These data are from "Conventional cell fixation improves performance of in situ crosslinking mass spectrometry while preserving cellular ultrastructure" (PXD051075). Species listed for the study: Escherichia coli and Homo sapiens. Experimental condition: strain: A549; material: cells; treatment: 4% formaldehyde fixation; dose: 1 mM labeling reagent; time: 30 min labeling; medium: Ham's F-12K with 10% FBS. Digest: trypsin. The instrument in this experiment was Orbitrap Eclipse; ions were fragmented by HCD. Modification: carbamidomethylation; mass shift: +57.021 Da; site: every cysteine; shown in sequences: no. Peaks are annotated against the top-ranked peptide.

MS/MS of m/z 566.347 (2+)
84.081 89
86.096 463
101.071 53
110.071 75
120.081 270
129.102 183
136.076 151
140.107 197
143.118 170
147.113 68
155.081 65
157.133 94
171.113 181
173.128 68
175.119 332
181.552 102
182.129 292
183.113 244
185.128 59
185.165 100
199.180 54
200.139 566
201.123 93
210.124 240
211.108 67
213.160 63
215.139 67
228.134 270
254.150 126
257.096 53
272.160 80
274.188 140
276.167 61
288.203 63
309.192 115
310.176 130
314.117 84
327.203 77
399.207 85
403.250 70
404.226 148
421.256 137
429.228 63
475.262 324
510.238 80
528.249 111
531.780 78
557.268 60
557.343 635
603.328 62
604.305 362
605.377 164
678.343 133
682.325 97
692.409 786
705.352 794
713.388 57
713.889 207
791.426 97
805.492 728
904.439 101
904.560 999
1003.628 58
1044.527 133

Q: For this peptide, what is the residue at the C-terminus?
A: R, arginine.

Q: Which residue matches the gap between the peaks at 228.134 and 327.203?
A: Observed 99.069, residue mass 99.068, matched to valine (V).

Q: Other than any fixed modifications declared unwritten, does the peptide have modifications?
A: Yes. Present: propionylation on K6.

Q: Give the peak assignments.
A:
* 86.096 = imm. L/I
* 101.071 = a(1)
* 120.081 = imm. F
* 173.128 = internal-LS-CO
* 175.119 = y(1)
* 183.113 = internal-LS-H2O
* 185.165 = internal-VL-CO
* 200.139 = a(2)
* 201.123 = internal-LS
* 210.124 = b(2)-H2O
* 211.108 = b(2)-NH3
* 213.160 = internal-VL
* 228.134 = b(2)
* 254.150 = internal-SK(+56.03)-H2O
* 272.160 = internal-SK(+56.03)
* 274.188 = y(2)
* 309.192 = b(3)-H2O
* 310.176 = b(3)-NH3
* 327.203 = b(3)
* 403.250 = y(6) 2+
* 404.226 = y(3)-NH3
* 421.256 = y(3)
* 557.343 = precursor-H2O 2+
* 605.377 = y(4)
* 692.409 = y(5)
* 805.492 = y(6)
* 904.560 = y(7)
* 1003.628 = y(8)

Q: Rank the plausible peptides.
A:
1) QVVLSK(+56.03)FVR (90%)

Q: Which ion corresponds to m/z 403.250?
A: m/z 403.250 is labelled y(6) 2+, which refers to the last 6 residues (LSKFVR), charge 2+.

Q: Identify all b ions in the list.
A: b2 and b3.

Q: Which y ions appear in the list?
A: y1, y2, y3, y4, y5, y6, y7 and y8.

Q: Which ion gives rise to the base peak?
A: At m/z 904.560 the ion is y(7), which denotes the last 7 residues (VLSKFVR), charge 1+.